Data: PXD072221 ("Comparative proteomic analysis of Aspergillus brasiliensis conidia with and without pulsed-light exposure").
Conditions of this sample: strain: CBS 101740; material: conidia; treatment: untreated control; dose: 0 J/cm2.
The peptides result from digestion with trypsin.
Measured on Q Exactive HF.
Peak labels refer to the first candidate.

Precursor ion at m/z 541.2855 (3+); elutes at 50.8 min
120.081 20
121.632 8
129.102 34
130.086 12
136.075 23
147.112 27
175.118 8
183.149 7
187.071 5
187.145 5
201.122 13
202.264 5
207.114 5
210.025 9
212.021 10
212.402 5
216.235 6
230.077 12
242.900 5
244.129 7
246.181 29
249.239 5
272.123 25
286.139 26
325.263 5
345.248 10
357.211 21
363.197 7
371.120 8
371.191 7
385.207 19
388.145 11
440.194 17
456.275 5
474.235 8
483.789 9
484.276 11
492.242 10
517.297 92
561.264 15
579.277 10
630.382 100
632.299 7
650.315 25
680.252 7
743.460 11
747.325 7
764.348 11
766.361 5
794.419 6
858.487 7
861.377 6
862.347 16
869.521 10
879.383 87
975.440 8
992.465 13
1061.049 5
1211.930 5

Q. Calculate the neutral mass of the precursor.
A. The neutral mass is 1620.835 Da, from (m/z − 1.00728) × 3.

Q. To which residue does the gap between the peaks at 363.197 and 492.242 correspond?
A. It works out to 129.045, which fits glutamate (E) (residue mass 129.043).

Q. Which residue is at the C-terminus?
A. Lysine, written K.

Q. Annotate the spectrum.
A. y1-H2O (129.102); y1-NH3 (130.086); imm. Y (136.075); y1 (147.112); int(ND) (230.077); y2 (246.181); int(GDV) (272.123); int(LGD) (286.139); y3 (345.248); b3 (363.197); int(GDVV) (371.191); int(LGDV) (385.207); int(SAND) (388.145); b8(2+) (440.194); b4-H2O (474.235); b4 (492.242); y5 (517.297); b5-H2O (561.264); b5 (579.277); y6 (630.382); b6-H2O (632.299); b6 (650.315); y7 (743.460); b7-NH3 (747.325); b7 (764.348); y8 (858.487); b8-H2O (861.377); b8-NH3 (862.347); b8 (879.383); b9-NH3 (975.440); b9 (992.465)

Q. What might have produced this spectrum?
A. KAYESANDLLGDVVK (secure)

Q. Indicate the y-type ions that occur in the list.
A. y1, y2, y3, y5, y6, y7 and y8.

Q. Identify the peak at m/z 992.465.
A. The ion b9 gives the peak at m/z 992.465; it corresponds to the first 9 residues (KAYESANDL), charge 1+.

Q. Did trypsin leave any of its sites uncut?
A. 1, located after K1.